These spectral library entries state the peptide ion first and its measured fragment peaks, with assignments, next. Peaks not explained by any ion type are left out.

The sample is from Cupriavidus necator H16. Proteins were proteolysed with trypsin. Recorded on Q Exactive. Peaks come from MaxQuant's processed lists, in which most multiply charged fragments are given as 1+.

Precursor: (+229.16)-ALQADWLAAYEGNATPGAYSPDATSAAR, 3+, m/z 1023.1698
1263.598;1.00 [y13]
914.496;0.72 [b6]
728.416;0.71 [b5]
1027.581;0.64 [b7]
1098.618;0.59 [b8]
1169.654;0.36 [b9]
576.312;0.31 [y6]
136.077;0.27 [immonium Y]
788.392;0.25 [y8]
159.093;0.24 [immonium W]
875.423;0.20 [y9]
226.120;0.17 [int(PGA)]
175.120;0.16 [y1]
230.171;0.16 [tag ion]
886.501;0.15 [a6]
1038.487;0.15 [y10]
542.351;0.14 [b3]
1364.646;0.14 [y14]
1166.542;0.10 [y12]
155.082;0.10 [int(PG)]
613.389;0.09 [b4]
1703.861;0.08 [b14]
414.293;0.07 [b2]
293.115;0.07 [int(YE)]
1332.711;0.06 [b10]
301.209;0.06 [b1]
1109.525;0.06 [y11]
235.109;0.05 [int(AY)]
207.114;0.05 [int(AY-CO)]
243.110;0.05 [int(GNA)]
372.153;0.05 [int(EGNA)]
283.105;0.05 [int(EGN-H2O)]
301.114;0.04 [int(EGN)]
265.120;0.04 [int(YE-CO)]
404.227;0.04 [y4]
350.136;0.04 [int(YEG)]
158.093;0.04 [y1-NH3]
1606.737;0.04 [y17]
999.579;0.03 [a7]
213.088;0.03 [int(PD)]
505.274;0.03 [y5]
896.487;0.03 [b6-H2O]
172.073;0.03 [int(GN)]
186.088;0.03 [int(NA)]
173.093;0.03 [int(AT)]
389.184;0.03 [int(PGAY)]
Confidence in the match: 0.99

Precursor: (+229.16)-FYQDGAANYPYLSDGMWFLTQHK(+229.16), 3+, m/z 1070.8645
1259.595;1.00 [b9]
1096.533;0.61 [b8]
136.077;0.55 [immonium Y]
513.338;0.54 [y2]
230.172;0.48 [tag ion]
376.278;0.47 [y1]
911.451;0.40 [b6]
982.483;0.29 [b7]
742.444;0.27 [y4]
783.394;0.27 [b4]
233.130;0.27 [int(YP-CO)]
1002.598;0.25 [y6]
261.125;0.23 [int(YP)]
855.529;0.21 [y5]
840.409;0.19 [b5]
159.093;0.16 [immonium W]
1188.674;0.15 [y7]
110.072;0.12 [immonium H]
540.305;0.12 [b2]
120.082;0.11 [immonium F]
641.394;0.11 [y3]
1231.594;0.10 [a9]
377.242;0.09 [b1]
668.362;0.08 [b3]
624.370;0.08 [y3-NH3]
186.089;0.07 [int(AN)]
883.454;0.07 [a6]
257.173;0.06 [y2^2+]
576.269;0.06 [int(PYLSD)]
374.211;0.06 [int(PYL)]
954.493;0.06 [a7]
1578.786;0.05 [y11]
334.158;0.05 [int(WF)]
349.246;0.05 [a1]
260.089;0.05 [int(SDG)]
633.291;0.04 [int(PYLSDG)]
1068.532;0.04 [a8]
Confidence in the match: 0.99

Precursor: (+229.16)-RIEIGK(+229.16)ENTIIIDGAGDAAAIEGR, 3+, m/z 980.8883
2940.660;1.00 [precursor]
1954.178;0.20 [b13]
987.487;0.18 [y11]
1726.068;0.15 [b11]
1612.984;0.15 [b10]
687.380;0.14 [y7]
230.171;0.13 [tag ion]
2254.283;0.13 [b17]
1499.900;0.11 [b9]
232.142;0.08 [y2]
1471.905;0.07 [a9]
1102.514;0.07 [y12]
1584.988;0.07 [a10]
175.120;0.06 [y1]
1328.682;0.06 [y14]
1215.597;0.06 [y13]
1481.874;0.05 [b9-H2O]
1398.850;0.04 [b8]
1595.965;0.04 [b10-NH3]
2467.402;0.04 [b20]
1839.151;0.03 [b12]
859.431;0.03 [y9]
2396.361;0.03 [b19]
1284.810;0.03 [b7]
386.273;0.03 [b1]
2011.195;0.02 [b14]
2325.331;0.02 [b18]
1698.069;0.02 [a11]
158.093;0.02 [y1-NH3]
628.402;0.02 [b3]
969.081;0.02 [b13-NH3^2+]
1441.765;0.02 [y15]
1155.768;0.02 [b6]
930.466;0.01 [y10]
112.088;0.01 [immonium R-NH3]
1256.813;0.01 [a7]
Confidence in the match: 0.99